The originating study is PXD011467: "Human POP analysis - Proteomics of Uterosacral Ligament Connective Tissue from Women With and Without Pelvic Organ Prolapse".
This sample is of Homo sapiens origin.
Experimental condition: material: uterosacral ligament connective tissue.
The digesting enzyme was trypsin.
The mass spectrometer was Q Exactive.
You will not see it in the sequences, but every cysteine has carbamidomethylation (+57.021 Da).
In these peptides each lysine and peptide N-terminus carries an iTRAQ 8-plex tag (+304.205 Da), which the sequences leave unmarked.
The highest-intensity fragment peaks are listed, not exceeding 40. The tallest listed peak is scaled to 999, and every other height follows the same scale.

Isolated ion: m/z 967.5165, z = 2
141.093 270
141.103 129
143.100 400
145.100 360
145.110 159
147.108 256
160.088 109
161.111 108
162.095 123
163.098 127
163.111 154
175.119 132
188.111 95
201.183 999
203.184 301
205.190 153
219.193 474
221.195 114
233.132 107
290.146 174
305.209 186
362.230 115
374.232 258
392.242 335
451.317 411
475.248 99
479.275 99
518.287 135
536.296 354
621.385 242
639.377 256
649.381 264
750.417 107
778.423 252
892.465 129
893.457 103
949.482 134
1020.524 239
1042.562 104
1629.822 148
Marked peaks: 451.317 (y(1) +K) | 639.377 (y(3) +GM) | 1042.562 (y(7)) | 392.242 (b(1) +S) | 479.275 (b(2) +S) | 536.296 (b(3) +G) | 649.381 (b(4) +I) | 778.423 (b(5) +E) | 892.465 (b(6) +N) | 949.482 (b(7) +G) | 1020.524 (b(8) +A) | 750.417 (y(4)-NH3) | 518.287 (b(3)-H2O) | 621.385 (a(4)) | 305.209 (cleaved tag)
Best candidate: SSGIENGAFQGMK (prob. 99%)
Formula: C69[13C]14H136N22[15N]2O26S; Calculated mass: 1933.0189 Da; Error: -0.2 ppm; Neutral mass: 1933.018 Da